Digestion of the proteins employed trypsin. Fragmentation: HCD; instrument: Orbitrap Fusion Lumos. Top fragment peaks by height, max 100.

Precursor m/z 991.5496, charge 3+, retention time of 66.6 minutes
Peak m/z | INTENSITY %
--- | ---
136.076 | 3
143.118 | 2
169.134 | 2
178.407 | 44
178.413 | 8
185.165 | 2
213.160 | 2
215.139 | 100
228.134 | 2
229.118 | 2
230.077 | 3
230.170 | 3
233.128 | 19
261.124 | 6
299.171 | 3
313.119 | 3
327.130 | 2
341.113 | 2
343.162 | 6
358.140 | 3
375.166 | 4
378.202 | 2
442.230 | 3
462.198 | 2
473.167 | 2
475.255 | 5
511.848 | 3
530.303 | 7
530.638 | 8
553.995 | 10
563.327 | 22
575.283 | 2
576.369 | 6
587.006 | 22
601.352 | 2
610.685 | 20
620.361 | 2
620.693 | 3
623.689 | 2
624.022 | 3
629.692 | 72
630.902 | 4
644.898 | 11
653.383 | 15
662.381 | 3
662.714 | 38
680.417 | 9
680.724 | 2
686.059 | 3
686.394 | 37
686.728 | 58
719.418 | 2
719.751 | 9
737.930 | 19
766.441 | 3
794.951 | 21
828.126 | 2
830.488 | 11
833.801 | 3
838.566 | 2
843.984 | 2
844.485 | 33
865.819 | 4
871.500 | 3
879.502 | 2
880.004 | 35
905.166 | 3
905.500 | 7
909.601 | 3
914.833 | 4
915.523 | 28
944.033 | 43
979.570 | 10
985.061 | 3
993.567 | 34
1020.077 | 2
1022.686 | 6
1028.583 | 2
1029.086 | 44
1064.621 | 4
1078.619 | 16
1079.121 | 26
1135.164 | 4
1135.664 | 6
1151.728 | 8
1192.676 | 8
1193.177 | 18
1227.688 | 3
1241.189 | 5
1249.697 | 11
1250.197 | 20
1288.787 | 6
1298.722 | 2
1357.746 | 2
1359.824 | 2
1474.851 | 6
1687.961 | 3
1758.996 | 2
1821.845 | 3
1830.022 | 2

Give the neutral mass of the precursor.
The expression (m/z − 1.00728) × 3 evaluates to 2971.627 Da.

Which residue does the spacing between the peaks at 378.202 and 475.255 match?
The residue mass of proline (P) is 97.053, which matches the gap of 97.053.

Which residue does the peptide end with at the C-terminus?
The residue is valine (V).

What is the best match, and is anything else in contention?
[+304.2071]-TK[+304.2071]AIEHADGGVAAGVAVLDNPYPV
Certainty: high, 99%

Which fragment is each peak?
215.139: y2; 1029.086: b16(2+); 944.033: b14(2+); 880.004: b12(2+); 993.567: b15(2+); 844.485: b11(2+); 915.523: b13(2+); 1079.121: b17(2+) M+1; 794.951: b10(2+); 1250.197: b20(2+) M+1; 233.128: internal-PY-CO; 737.930: b8(2+); 1193.177: b19(2+) M+1; 1078.619: b17(2+); 1249.697: b20(2+); 644.898: b6(2+); 680.417: b7(2+); 1192.676: b19(2+); 1151.728: b5; 343.162: internal-LDN; 1474.851: b8; 261.124: internal-PY; 1135.664: b18(2+) M+1; 1288.787: b6; 576.369: b5(2+); 1022.686: b4; 475.255: y4; 1241.189: b20-NH3(2+); 375.166: internal-NPY; 1135.164: b18(2+); 136.076: Y immonium; 511.848: b4(2+); 1687.961: b11; 909.601: b3; 442.230: internal-VLDN; 230.077: internal-DN; 985.061: b15-NH3(2+); 766.441: b9(2+); 299.171: internal-GVAA; 1020.077: b16-H2O(2+); 838.566: b2; 378.202: y3; 1758.996: b12; 1359.824: b7; 1830.022: b13; 228.134: internal-GVA; 327.130: internal-DNP; 185.165: internal-VL-CO; 213.160: internal-VL; 229.118: internal-LD

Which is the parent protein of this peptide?
Glutathione synthetase (GSS, P48637), residues 451 to 474.

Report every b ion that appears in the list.
b2, b3, b4, b5, b6, b7, b8, b9, b10, b11, b12, b13, b14, b15, b16, b17, b18, b19 and b20.